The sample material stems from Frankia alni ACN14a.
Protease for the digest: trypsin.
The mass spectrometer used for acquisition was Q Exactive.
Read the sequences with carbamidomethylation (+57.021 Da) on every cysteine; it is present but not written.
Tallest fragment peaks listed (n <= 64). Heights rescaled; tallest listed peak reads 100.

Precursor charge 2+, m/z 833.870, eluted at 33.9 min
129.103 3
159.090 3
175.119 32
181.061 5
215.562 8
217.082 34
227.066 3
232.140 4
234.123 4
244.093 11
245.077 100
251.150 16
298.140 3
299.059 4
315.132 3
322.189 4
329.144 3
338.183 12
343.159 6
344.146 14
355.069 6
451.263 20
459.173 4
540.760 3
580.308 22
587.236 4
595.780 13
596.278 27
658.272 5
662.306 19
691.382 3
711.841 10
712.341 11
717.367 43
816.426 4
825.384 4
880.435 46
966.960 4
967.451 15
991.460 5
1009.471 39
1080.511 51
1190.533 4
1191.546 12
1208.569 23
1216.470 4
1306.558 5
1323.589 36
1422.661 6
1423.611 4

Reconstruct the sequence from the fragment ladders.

The 2+ precursor ion, m/z 833.870, has neutral mass 1665.725 Da.

Here is the y series, read from the C-terminus and starting from water plus a proton (19.018):
y1 175.119: +156.101 = R
y2 338.183: +163.064 = Y
y3 451.263: +113.080 = L/I
y4 580.308: +129.045 = E
y5 717.367: +137.059 = H
y6 880.435: +163.068 = Y
y7 1009.471: +129.036 = E
y8 1080.511: +71.040 = A
y9 1208.569: +128.058 = Q
y10 1323.589: +115.020 = D
y11 1422.661: +99.072 = V
Remainder from the last y ion to MH+: 244.07 = maybe D + E, or M(+15.99) + P; order not shown

The b ladder begins at 1.007 (a proton) and is read from the N-terminus:
b2 245.077: +244.070 = maybe D + E, or M(+15.99) + P; order not shown
b3 344.146: +99.069 = V
b4 459.173: +115.027 = D
b5 587.236: +128.063 = Q
b6 658.272: +71.036 = A
b(n) 1216.470: +558.198 = a gap, left open
Subtract the last b ion from the whole peptide (MH+, less water): 432.25 = a gap, left open

Reading, N- to C-terminus: (244.070 Da)VDQAEYHELYR (unresolved stretches are given as masses). L stands for leucine or isoleucine, which have the same mass.

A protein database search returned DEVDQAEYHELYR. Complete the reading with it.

244.070 Da is DE, whose residues add up to 244.070.
Total: 1665.727 Da calculated, 1665.725 Da from the precursor.

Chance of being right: 99%
Peak labels:
mz,ion
175.12,y1
338.18,y2
451.26,y3
580.31,y4
717.37,y5
880.44,y6
1009.47,y7
1080.51,y8
540.76,y8²⁺
1208.57,y9
1323.59,y10
662.31,y10²⁺
1422.66,y11
711.84,y11²⁺
245.08,b2
344.15,b3
459.17,b4
587.24,b5
658.27,b6
1216.47,b10
991.46,y7-H2O
1191.55,y9-NH3
595.78,y9-H2O²⁺
596.28,y9-NH3²⁺
1306.56,y10-NH3
227.07,b2-H2O
217.08,a2
244.09,internal DQ
315.13,internal DQA
329.14,internal QAE
343.16,internal VDQ
712.34,y11²⁺ isotope